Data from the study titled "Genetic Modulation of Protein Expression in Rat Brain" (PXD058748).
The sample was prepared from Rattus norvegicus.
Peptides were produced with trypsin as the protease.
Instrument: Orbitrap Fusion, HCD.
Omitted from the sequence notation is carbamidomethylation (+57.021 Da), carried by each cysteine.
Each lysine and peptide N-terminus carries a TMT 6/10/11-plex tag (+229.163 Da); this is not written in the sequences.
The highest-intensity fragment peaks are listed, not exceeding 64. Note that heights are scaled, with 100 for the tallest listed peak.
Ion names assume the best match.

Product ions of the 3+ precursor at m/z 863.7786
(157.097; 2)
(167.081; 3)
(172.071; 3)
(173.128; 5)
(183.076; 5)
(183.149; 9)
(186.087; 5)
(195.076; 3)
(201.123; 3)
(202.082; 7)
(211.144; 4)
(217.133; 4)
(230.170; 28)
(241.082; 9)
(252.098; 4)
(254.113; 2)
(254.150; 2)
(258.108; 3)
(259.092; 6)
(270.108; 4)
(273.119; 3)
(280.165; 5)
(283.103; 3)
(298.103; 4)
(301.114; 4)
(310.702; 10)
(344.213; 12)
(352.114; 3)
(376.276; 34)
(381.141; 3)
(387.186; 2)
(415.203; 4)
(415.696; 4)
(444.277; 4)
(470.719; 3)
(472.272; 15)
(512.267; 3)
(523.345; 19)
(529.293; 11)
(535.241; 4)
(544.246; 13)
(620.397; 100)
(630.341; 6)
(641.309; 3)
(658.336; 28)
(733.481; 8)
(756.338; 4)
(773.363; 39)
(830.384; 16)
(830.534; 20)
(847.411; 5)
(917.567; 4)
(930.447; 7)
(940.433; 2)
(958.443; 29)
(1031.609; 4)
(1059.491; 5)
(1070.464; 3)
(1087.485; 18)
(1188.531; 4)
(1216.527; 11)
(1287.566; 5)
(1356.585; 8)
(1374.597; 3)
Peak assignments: int. SL-CO = 173.13, int. PL-CO = 183.15, int. QG = 186.09, int. SL = 201.12, int. NS = 202.08, int. PL = 211.14, whole tag = 230.17, int. EE-H2O = 241.08, int. QE = 258.11, int. EE = 259.09, int. ANS = 273.12, int. DGQ = 301.11, y3 2+ = 310.70, b1 = 344.21, y1 = 376.28, a2 = 444.28, b2 = 472.27, b3-NH3 = 512.27, y2 = 523.35, b3 = 529.29, y3 = 620.40, a4 = 630.34, b4-NH3 = 641.31, b4 = 658.34, y4 = 733.48, b5-NH3 = 756.34, b5 = 773.36, b6 = 830.38, y5 = 830.53, y6 = 917.57, a7 = 930.45, b7-H2O = 940.43, b7 = 958.44, y7 = 1031.61, a8 = 1059.49, b8-NH3 = 1070.46, b8 = 1087.49, a9 = 1188.53, b9 = 1216.53, b10 = 1287.57, b11-H2O = 1356.59, b11 = 1374.60
ID: NQGEDGQEEASLANSPLPFK
Confidence in the match: 0.99
Other contenders: n/a
Elemental formula: C106[13C]8H179N27[15N]2O39
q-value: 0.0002
From protein: Ankyrin repeat and sterile alpha motif domain-containing protein 1B (Anks1b, P0C6S7)
Location: 631-650
Species: Rattus norvegicus
Observed mass: 2588.314 Da
Order not fixed by the main ion series: L12-A13